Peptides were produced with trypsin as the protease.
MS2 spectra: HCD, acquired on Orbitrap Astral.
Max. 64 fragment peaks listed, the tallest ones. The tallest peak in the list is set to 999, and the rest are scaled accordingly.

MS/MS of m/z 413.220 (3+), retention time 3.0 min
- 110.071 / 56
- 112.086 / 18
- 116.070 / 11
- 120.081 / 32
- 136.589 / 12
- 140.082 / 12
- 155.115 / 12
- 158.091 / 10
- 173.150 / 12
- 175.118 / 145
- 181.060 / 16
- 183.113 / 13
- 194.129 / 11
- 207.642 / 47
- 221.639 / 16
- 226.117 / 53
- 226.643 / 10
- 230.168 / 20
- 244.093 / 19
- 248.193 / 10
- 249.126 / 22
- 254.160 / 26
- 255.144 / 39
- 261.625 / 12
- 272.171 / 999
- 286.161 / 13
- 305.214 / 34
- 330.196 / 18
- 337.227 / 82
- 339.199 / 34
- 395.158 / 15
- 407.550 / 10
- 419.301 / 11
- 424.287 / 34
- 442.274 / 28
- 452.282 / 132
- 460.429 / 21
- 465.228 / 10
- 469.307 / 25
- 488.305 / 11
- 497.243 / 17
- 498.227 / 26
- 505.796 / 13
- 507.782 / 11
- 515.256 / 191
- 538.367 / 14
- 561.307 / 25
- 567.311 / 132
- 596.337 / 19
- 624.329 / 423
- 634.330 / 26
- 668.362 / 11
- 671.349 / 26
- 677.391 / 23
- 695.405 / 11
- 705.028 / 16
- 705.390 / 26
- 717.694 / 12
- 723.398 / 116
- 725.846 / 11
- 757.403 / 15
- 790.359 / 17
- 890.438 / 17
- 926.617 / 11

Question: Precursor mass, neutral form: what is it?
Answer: With 1.00728 as the proton mass, (m/z − 1.00728) × 3 = 1236.638 Da.

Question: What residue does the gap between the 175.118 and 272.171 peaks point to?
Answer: Between the peaks lies a gap of 97.053, matching proline (P), for which the residue mass is 97.053.

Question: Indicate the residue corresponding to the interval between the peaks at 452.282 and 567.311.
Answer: The two peaks differ by 115.029; this matches aspartate (D), residue mass 115.027.

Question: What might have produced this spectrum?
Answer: (+304.21)-FDGVQDPR
Confidence: 98%

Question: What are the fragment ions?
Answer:
272.171 y2
624.329 b3
515.256 y4
175.118 y1
567.311 b2
452.282 b1
723.398 b4
255.144 y2-17
424.287 a1
305.214 whole tag
120.081 immonium F
705.390 b4-18
671.349 y6
254.160 y2-18
498.227 y4-17
249.126 y4-18^2+
244.093 internal-QD
596.337 a3
112.086 immonium R-17
497.243 y4-18
136.589 y2^2+
695.405 a4
158.091 y1-17

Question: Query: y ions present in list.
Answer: y1, y2, y4 and y6.

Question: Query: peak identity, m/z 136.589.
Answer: What appears at m/z 136.589 is y2^2+, namely the last 2 residues (PR), charge 2+.

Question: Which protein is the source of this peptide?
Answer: Membrane-associated progesterone receptor component 1 (PGRMC1, O00264), residues 81 to 88.

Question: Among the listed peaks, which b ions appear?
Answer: b1, b2, b3 and b4.